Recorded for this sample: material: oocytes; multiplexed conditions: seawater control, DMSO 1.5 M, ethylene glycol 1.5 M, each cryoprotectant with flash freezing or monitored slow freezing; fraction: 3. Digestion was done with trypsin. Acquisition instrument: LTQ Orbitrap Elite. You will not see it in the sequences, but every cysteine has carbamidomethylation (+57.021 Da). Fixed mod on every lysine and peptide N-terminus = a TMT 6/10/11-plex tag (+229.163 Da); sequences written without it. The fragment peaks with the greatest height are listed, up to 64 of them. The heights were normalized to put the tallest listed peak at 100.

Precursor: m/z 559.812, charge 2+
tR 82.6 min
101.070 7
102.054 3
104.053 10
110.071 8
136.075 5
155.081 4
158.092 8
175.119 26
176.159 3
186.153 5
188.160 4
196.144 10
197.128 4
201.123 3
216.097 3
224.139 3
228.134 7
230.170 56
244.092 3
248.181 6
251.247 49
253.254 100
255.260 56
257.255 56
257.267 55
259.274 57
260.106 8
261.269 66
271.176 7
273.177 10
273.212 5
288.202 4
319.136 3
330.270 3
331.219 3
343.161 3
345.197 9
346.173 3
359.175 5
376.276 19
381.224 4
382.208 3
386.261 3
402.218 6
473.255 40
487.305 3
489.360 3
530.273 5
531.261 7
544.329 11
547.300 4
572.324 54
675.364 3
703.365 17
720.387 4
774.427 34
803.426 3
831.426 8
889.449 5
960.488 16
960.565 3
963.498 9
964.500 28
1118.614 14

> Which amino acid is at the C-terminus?
R, arginine.

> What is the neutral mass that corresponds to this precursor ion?
From (m/z − 1.00728) × 2 we get 1117.609 Da.

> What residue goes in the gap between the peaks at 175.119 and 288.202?
They sit 113.083 apart, and that matches leucine or isoleucine (L/I) (residue mass 113.084).

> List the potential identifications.
DGAVMQIR
Confidence: very strong, 99%

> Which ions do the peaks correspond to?
175.12,y_1
288.20,y_2
547.30,y_4
774.43,y_7
345.20,b_1
402.22,b_2
473.26,b_3
572.32,b_4
703.37,b_5
831.43,b_6
158.09,y_1-NH3
271.18,y_2-NH3
530.27,y_4-NH3
544.33,a_4
803.43,a_6
1118.61,prec
228.13,GAV internal
359.18,VMQ internal
101.07,immonium Q
104.05,immonium M
230.17,intact tag

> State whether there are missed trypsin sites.
Zero.

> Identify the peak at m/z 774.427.
m/z 774.427 = y_7; the last 7 residues (GAVMQIR), charge 1+.

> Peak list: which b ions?
b1, b2, b3, b4, b5 and b6.